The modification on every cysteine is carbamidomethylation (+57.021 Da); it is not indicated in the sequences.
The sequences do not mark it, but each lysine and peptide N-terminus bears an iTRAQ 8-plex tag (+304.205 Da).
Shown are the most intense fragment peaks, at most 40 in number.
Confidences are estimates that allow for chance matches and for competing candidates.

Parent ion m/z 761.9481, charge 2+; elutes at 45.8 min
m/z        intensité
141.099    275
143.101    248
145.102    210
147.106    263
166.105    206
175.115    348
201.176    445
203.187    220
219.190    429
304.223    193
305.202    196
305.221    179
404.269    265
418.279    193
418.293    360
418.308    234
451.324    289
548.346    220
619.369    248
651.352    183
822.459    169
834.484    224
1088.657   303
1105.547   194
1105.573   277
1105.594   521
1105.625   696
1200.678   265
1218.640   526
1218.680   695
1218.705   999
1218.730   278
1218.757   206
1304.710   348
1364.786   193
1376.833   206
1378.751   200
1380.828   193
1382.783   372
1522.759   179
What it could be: {"LSNVQELFLR": "probable"}
PTMs: only the fixed ones
Precursor mass error: -0.4 ppm
Intensity explained: 17%
Bond coverage: 3 of 9
Protein match: LRRCT domain-containing protein (SLITRK1, A0ABI7WM04)
Organism: Felis catus
Order not fixed by the main ion series: S2-N3, V4-E6, L7-R10
Peak annotations:
| m/z | ion |
|---|---|
| 1218.680 | b8-NH3 |
| 1105.594 | y9 |
| 418.293 | b1 |
| 619.369 | b3 |
| 548.346 | y4 |

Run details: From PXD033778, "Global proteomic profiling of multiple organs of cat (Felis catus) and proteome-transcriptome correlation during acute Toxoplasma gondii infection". Taxonomy: Felis catus. Tissue lysed in urea/thiourea, trypsin digestion, 8-plex iTRAQ labelling, SCX into 20 fractions, nanoLC on C18, TripleTOF 5600 data-dependent acquisition. Recorded for this sample: time: 7 days post-infection. Proteins were proteolysed with trypsin. Note that the instrument was TripleTOF 5600.